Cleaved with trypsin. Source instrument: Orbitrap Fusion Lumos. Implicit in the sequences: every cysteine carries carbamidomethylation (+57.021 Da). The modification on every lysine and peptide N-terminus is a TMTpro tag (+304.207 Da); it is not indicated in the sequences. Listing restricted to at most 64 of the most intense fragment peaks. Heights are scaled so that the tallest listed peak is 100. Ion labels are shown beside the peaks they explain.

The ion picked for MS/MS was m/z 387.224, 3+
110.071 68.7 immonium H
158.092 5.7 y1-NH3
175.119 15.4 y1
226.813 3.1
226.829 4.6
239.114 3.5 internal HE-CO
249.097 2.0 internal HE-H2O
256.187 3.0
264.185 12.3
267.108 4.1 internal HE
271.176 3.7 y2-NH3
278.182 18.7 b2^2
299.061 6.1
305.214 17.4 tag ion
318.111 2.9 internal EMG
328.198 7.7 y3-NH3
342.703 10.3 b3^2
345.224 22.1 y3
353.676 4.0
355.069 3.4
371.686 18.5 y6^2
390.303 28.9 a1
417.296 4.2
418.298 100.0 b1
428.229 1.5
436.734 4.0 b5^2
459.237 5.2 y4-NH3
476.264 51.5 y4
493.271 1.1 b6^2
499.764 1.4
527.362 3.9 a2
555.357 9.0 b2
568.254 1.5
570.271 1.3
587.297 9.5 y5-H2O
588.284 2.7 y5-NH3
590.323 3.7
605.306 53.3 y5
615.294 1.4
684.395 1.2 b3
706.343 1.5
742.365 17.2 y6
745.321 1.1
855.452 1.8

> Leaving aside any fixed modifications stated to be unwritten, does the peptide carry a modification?
None.

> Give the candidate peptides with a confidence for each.
LHEMGLR (99%)

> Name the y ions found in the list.
y1, y3, y4, y5 and y6.